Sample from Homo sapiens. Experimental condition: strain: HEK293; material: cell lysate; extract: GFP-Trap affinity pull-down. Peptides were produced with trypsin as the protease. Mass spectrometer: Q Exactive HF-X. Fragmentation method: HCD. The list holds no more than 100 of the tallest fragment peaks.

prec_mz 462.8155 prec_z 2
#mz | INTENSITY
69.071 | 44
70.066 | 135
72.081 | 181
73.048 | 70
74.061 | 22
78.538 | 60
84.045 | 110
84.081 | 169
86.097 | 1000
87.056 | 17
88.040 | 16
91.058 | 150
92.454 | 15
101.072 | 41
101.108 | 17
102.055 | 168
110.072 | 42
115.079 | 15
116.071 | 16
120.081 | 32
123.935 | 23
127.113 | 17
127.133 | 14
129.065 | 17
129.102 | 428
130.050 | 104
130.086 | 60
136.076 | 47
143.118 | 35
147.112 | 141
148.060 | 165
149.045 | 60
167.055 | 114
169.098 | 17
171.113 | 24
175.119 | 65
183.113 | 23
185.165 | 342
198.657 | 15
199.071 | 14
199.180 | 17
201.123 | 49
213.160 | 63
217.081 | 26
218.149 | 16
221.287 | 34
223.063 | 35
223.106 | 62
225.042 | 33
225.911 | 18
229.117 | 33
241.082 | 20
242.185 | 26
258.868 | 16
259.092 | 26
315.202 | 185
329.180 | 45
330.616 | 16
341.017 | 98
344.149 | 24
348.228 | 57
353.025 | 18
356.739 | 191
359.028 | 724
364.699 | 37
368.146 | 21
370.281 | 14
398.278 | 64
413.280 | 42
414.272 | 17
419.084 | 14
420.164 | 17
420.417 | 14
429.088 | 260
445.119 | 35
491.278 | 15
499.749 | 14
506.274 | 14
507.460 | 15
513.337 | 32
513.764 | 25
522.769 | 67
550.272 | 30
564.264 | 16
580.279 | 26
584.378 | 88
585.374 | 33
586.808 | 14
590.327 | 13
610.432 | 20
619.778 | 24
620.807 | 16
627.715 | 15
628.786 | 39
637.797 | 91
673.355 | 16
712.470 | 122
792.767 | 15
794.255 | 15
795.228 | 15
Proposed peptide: VIKAVVPAK
ID confidence: secure
Chemical formula: C44H81N11O10 | Mass error: -0.4 ppm | Intensity explained: 47% | Bonds covered: 8 of 8 | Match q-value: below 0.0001 | Species: Homo sapiens | Observed mass: 923.616 Da
Peak assignments:
147.112  y(1)
218.149  y(2)
315.202  y(3)
414.272  y(4)
513.337  y(5)
584.378  y(6)
712.470  y(7)
356.739  y(7)^2+
413.280  y(8)^2+
213.160  b(2)
610.432  b(6)
129.102  y(1)-H2O
130.086  y(1)-NH3
201.123  y(2)-NH3
348.228  y(7)-NH3^2+
185.165  a(2)
398.278  int. KAVV
70.066  Imm-P
72.081  Imm-V
84.081  Imm-K-NH3
86.097  Imm-L/I
101.108  Imm-K